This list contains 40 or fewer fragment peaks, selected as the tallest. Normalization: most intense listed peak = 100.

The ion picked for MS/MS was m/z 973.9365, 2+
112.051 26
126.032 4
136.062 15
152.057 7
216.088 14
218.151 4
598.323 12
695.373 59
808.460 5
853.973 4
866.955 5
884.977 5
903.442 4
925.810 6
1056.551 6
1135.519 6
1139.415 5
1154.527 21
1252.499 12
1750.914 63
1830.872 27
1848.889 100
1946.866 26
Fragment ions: {"695.373": "y7", "1946.866": "precursor", "1154.527": "b10-H3PO4", "1252.499": "b10", "598.323": "y6", "808.460": "y8", "1139.415": "b9", "218.151": "y2"}
Assignment: RTS(+79.97)ASFS(+79.97)IELPPPGEAK, 0.20 or RTS(+79.97)AS(+79.97)FSIELPPPGEAK, 0.20 or RTSAS(+79.97)FS(+79.97)IELPPPGEAK, 0.20 or RT(+79.97)S(+79.97)ASFSIELPPPGEAK, 0.10

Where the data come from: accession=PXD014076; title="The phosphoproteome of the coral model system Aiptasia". The analysed material came from Exaiptasia diaphana. The digesting enzyme was trypsin. Multiply charged fragments may be listed at their singly charged m/z, since the data were charge-deconvoluted.